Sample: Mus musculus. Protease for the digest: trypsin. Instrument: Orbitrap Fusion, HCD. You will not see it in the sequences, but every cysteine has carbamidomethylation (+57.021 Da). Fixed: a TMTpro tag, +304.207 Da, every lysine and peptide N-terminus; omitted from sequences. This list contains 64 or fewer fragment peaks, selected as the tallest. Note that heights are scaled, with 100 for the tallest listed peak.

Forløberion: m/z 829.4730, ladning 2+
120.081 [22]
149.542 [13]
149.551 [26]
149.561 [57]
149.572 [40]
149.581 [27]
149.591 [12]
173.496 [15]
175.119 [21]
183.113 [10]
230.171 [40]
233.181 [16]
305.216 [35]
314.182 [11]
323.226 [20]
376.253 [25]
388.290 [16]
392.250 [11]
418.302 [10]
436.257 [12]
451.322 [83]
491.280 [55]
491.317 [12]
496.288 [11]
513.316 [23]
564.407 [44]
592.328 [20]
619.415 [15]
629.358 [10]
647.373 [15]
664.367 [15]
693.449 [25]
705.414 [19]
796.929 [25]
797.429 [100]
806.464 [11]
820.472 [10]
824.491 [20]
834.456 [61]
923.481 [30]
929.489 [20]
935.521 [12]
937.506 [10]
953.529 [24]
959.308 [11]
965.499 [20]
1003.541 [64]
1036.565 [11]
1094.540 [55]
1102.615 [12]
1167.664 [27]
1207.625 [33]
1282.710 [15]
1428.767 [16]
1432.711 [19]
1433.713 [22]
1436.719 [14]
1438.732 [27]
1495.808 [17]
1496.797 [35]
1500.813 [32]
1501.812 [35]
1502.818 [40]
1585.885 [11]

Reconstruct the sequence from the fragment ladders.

Converting the precursor at m/z 829.4730 (2+) to neutral mass gives 1656.931 Da.

y series, reading in from the C-terminus, initial value water plus a proton (19.018):
y1 451.322: +432.304 = K(+304.21)
y2 564.407: +113.085 = L/I
y3 693.449: +129.042 = E
y4 824.491: +131.042 = M
y5 953.529: +129.038 = E
y7 1167.664: +214.135 = possibly L/I + T (order not shown)
From: last y ion; to: whole peptide (MH+); difference: 490.27 = possibly W, or A + D, or E + G, after taking off the terminal +304.21 (order not shown)

b series from the N-terminal end, starting value H+ (1.007):
b1 376.253: +375.246 = A with the terminal +304.21
b2 491.280: +115.027 = D
b3 592.328: +101.048 = T
b4 705.414: +113.086 = L/I
b5 834.456: +129.042 = E
b6 965.499: +131.043 = M
b7 1094.540: +129.041 = E
b8 1207.625: +113.085 = L/I
From the final b ion to the full peptide (MH+, water subtracted): 432.30 = K(+304.21)

Peptide match ADTLEMELK; calc. mass 1656.925 Da. Caveat: nothing in these steps tells L from I.

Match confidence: confident
Annotated peaks: 451.322 is y1, 564.407 is y2, 693.449 is y3, 824.491 is y4, 953.529 is y5, 1167.664 is y7, 376.253 is b1, 491.280 is b2, 592.328 is b3, 705.414 is b4, 834.456 is b5, 965.499 is b6, 1094.540 is b7, 1207.625 is b8, 935.521 is y5-18, 806.464 is a5, 937.506 is a6, 820.472 is precursor-18^2, 305.216 is cleaved tag